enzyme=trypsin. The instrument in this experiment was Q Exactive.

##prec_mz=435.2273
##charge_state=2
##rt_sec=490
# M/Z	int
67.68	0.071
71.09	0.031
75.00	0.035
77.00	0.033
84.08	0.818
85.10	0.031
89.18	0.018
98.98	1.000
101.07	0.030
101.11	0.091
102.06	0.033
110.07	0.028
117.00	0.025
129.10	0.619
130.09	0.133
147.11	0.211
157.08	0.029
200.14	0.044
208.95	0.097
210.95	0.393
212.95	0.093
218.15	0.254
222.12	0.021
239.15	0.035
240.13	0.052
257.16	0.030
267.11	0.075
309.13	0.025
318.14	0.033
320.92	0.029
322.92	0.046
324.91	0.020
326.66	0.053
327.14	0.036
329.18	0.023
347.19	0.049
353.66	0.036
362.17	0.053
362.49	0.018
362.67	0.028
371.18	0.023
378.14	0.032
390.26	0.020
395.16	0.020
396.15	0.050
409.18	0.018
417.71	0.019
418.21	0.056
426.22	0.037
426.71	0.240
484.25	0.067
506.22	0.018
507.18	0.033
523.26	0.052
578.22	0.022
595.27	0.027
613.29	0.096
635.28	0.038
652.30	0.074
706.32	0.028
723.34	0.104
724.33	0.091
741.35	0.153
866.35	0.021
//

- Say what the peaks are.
  147.11 y1; 218.15 y2; 347.19 y3; 484.25 y4; 613.29 y5; 741.35 y6; 371.18 y6^2; 257.16 b2; 523.26 b4; 652.30 b5; 326.66 b5^2; 723.34 b6; 362.17 b6^2; 129.10 y1-H2O; 130.09 y1-NH3; 200.14 y2-H2O; 329.18 y3-H2O; 724.33 y6-NH3; 362.67 y6-NH3^2; 239.15 b2-H2O; 240.13 b2-NH3; 635.28 b5-NH3; 318.14 b5-NH3^2; 706.32 b6-NH3; 353.66 b6-NH3^2; 101.11 a1; 426.22 precursor-H2O^2; 426.71 precursor-NH3^2; 378.14 EHE-H2O internal; 396.15 EHE internal; 84.08 K-NH3 immonium; 101.07 Q immonium; 102.06 E immonium; 110.07 H immonium

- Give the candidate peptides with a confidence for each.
  KQEHEAK
How sure: 0.99

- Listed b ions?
  b2, b4, b5 and b6.

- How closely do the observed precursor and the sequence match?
  Error in ppm: -0.3 (calculated m/z 435.2274).